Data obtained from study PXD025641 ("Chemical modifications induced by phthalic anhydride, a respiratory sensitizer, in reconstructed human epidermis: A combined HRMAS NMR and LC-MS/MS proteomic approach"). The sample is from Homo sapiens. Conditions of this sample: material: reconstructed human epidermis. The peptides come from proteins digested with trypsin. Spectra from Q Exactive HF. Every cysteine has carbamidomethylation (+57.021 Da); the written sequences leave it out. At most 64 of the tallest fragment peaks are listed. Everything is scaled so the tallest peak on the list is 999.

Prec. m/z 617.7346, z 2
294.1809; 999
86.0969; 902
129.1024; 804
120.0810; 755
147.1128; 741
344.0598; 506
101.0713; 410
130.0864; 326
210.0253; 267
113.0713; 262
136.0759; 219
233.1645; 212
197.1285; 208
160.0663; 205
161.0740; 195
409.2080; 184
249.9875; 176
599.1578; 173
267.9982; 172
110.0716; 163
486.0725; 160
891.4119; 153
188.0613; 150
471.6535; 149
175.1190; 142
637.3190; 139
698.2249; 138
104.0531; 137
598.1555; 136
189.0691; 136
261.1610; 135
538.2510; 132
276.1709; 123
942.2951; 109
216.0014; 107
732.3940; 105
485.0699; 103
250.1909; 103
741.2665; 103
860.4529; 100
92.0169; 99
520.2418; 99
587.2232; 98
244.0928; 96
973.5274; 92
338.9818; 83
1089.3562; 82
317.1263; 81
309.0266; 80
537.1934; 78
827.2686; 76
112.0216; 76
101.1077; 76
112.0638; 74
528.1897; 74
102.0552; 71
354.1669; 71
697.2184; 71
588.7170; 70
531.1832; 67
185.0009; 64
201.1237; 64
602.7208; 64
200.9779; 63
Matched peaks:
- 147.11: y1+
- 294.18: y2+
- 409.21: y3+
- 538.25: y4+
- 637.32: y5+
- 189.07: b2+
- 317.13: b3+
- 485.07: b4+
- 598.16: b5+
- 697.22: b6+
- 129.10: y1-H2O+
- 130.09: y1-NH3+
- 276.17: y2-H2O+
- 520.24: y4-H2O+
- 732.39: y6-H2O+
- 161.07: a2+
- 86.10: Imm-L/I
- 101.07: Imm-Q
- 101.11: Imm-K
- 102.06: Imm-E
- 104.05: Imm-M
- 120.08: Imm-F
Possible identities:
#1 GMQDLVEDFK + an iron(III) ion in place of three protons (+52.911 Da) (site open) (confidence 90%)
Species: Homo sapiens